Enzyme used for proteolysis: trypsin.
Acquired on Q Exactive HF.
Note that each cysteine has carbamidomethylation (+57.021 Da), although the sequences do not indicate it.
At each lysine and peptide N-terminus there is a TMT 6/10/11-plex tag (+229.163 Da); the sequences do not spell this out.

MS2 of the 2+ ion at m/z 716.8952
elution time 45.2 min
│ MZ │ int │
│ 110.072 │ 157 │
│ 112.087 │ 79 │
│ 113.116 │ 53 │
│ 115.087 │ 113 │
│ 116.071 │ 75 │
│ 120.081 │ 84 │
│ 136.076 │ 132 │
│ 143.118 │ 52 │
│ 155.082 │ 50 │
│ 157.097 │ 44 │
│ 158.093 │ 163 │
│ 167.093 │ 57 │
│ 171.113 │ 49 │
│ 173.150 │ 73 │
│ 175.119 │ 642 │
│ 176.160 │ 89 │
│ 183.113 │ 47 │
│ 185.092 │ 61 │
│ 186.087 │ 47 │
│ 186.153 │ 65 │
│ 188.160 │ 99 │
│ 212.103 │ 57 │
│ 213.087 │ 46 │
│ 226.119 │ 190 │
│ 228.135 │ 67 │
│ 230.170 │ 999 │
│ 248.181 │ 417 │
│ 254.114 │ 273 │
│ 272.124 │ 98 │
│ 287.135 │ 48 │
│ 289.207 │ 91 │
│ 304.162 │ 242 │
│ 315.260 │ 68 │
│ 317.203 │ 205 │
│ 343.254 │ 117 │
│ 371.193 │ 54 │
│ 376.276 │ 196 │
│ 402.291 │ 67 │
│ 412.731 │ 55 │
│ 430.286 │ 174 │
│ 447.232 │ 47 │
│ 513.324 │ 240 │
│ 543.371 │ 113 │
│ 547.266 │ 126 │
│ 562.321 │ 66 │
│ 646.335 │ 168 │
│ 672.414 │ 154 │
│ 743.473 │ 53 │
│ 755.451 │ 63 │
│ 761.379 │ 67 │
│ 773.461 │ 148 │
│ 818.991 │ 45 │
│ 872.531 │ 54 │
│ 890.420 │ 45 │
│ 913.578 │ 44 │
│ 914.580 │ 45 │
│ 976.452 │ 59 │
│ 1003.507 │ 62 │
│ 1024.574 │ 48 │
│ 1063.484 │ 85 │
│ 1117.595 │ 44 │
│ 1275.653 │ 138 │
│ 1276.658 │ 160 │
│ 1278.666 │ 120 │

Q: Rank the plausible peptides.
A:
#1 SLIETVQEER	99%

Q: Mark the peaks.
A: 112.09 [Imm-R-NH3] | 158.09 [y1-NH3] | 175.12 [y1] | 230.17 [cleaved tag] | 287.14 [y2-NH3] | 289.21 [a1] | 304.16 [y2] | 317.20 [b1] | 402.29 [a2] | 430.29 [b2] | 543.37 [b3] | 672.41 [b4] | 755.45 [b5-H2O] | 761.38 [y6] | 773.46 [b5] | 872.53 [b6] | 890.42 [y7] | 1003.51 [y8]

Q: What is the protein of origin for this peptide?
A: Uncharacterized protein (Synpcc7942_2262, Q31KX7), residues 309 to 318.

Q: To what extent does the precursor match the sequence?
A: Compared with the calculated m/z (716.8959), the error amounts to -1.0 ppm.

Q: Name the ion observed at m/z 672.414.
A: The peak at m/z 672.414 belongs to b4, i.e. the first 4 residues (SLIE), charge 1+.